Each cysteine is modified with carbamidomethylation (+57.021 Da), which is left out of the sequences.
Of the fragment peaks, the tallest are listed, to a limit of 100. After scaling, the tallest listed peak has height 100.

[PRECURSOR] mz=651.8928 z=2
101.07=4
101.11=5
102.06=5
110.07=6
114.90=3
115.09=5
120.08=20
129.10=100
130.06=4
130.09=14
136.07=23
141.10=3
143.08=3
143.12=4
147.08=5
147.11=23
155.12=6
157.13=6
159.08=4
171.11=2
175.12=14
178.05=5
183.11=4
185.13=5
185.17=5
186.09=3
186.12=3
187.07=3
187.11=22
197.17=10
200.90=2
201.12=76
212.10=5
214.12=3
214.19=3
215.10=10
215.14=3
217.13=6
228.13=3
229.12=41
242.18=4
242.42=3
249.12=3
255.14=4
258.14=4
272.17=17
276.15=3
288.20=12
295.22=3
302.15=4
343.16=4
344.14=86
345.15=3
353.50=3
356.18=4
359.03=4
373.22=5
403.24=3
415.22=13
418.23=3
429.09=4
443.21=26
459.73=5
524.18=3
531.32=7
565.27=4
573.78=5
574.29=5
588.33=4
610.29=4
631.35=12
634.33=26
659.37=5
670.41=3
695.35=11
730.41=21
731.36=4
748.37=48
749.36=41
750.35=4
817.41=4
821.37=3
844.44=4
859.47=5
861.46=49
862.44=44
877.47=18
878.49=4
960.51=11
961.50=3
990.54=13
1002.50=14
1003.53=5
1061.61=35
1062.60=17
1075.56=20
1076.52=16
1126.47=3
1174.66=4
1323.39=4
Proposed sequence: KIALFAAGLAAQ[Deamidated]K, 90%
Modified residues: deamidation on Q12
Monoisotopic mass: 1301.7707 Da
Precursor error: +0.2 ppm
Share of listed intensity explained: 25%
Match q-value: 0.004
Protein's organism: Bacillus subtilis
Observed mass: 1301.771 Da
Peak labels:
  147.11 y1
  276.15 y2
  418.23 y4
  531.32 y5
  588.33 y6
  659.37 y7
  730.41 y8
  877.47 y9
  990.54 y10
  1061.61 y11
  1174.66 y12
  242.18 b2
  129.10 y1-H2O
  130.09 y1-NH3
  258.14 y2-H2O
  295.22 b3-H2O
  101.11 a1
  214.19 a2
  120.08 Imm-F

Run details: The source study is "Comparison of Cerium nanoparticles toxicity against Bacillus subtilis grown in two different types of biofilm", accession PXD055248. The sample is from Bacillus subtilis. Sample conditions: strain: NCIB3610. Enzyme: trypsin. Data acquired on Q Exactive.